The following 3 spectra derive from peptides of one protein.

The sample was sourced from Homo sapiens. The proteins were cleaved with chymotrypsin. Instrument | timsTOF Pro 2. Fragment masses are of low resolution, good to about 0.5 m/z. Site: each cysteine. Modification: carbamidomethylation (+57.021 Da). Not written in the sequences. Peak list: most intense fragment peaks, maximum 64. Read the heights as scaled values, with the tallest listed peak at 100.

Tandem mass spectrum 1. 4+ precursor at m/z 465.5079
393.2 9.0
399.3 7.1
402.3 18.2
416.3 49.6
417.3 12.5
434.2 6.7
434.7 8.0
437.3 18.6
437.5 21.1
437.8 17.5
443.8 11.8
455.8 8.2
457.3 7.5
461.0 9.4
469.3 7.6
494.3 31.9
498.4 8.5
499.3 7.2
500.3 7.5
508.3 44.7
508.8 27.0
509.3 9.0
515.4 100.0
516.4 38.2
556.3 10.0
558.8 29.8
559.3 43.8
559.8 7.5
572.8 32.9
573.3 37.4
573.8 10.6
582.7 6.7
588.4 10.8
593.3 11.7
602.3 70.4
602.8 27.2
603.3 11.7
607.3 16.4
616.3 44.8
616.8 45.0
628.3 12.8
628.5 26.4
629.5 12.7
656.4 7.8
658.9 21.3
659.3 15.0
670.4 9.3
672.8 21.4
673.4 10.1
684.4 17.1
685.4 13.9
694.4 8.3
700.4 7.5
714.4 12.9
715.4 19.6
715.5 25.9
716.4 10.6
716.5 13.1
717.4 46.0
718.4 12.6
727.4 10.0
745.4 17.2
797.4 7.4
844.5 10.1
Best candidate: RQRNTETEESLVKRL
Reliability: 99%
Peaks accounted for:
m/z 393.2: b6++
m/z 399.3: y3-NH3
m/z 416.3: y3
m/z 417.3: y3 M+1
m/z 434.7: b7-H2O++
m/z 443.8: b7++
m/z 498.4: y4-NH3
m/z 508.3: b8++
m/z 515.4: y4
m/z 516.4: y4 M+1
m/z 572.8: b9++
m/z 602.3: y10++
m/z 616.3: b10++
m/z 628.5: y5
m/z 629.5: y5 M+1
m/z 656.4: b5
m/z 672.8: b11++
m/z 715.5: y6
m/z 716.4: y6 M+1
m/z 844.5: y7

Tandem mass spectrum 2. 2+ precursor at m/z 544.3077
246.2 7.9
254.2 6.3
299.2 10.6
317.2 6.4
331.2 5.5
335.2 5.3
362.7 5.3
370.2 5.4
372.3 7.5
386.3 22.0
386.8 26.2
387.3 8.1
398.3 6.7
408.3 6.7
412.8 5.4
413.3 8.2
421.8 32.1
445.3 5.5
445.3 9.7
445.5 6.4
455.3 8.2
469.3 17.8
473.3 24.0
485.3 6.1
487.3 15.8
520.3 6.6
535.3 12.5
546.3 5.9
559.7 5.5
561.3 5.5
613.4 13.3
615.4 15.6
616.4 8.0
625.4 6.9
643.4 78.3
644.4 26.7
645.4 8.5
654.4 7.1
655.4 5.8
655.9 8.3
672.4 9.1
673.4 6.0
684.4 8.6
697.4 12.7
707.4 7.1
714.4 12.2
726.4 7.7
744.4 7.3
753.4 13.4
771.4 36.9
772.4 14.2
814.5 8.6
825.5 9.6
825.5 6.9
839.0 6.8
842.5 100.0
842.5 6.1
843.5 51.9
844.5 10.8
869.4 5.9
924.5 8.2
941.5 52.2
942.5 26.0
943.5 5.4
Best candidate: GTSKVAVQAVQ
Reliability: 99%
Peaks accounted for:
m/z 299.2: y3-H2O
m/z 317.2: y3
m/z 386.3: b8++
m/z 421.8: y8++ or b9++
m/z 445.3: y4
m/z 455.3: b5-H2O
m/z 473.3: b5
m/z 535.3: precursor-H2O++
m/z 615.4: y6
m/z 616.4: y6 M+1
m/z 625.4: b7-H2O
m/z 643.4: b7
m/z 644.4: b7 M+1
m/z 697.4: y7-NH3
m/z 714.4: y7
m/z 753.4: b8-H2O
m/z 771.4: b8
m/z 772.4: b8 M+1
m/z 814.5: a9
m/z 825.5: b9-NH3 or y8-NH3
m/z 842.5: y8
m/z 924.5: b10-NH3
m/z 941.5: b10
m/z 942.5: b10 M+1

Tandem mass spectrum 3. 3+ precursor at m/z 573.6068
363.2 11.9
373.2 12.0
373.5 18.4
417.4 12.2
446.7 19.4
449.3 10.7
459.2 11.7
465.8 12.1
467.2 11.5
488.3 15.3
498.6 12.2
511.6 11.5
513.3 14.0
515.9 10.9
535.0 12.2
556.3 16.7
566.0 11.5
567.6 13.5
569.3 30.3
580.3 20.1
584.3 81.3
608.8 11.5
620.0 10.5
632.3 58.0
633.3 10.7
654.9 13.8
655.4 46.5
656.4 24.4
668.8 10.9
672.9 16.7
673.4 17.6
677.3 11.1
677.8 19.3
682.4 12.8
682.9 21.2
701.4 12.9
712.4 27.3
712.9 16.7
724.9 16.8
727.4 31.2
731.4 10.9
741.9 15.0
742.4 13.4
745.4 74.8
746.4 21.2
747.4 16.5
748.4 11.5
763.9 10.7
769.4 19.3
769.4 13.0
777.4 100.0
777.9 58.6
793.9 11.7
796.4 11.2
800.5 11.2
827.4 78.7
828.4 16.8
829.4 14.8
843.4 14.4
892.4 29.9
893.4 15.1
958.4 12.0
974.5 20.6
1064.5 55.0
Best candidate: QRDIAAGDFIEHAEF
Reliability: 99%
Peaks accounted for:
m/z 446.7: y7++
m/z 513.3: b4
m/z 556.3: a5
m/z 584.3: b5
m/z 608.8: b11++
m/z 632.3: y5
m/z 633.3: y5 M+1
m/z 655.4: b6
m/z 656.4: b6 M+1
m/z 677.3: b12++
m/z 712.4: b7
m/z 712.9: b13++
m/z 727.4: y6-H2O
m/z 745.4: y6
m/z 746.4: y6 M+1
m/z 777.4: b14++
m/z 827.4: b8
m/z 828.4: b8 M+1
m/z 892.4: y7
m/z 893.4: y7 M+1
m/z 974.5: b9
m/z 1064.5: y9

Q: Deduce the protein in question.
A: Guanylate kinase (GUK1, Q16774).

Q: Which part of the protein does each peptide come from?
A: QRDIAAGDFIEHAEF (62-76), GTSKVAVQAVQ (82-92), RQRNTETEESLVKRL (135-149).

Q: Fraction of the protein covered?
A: covered=41; length=197 residues; coverage=21%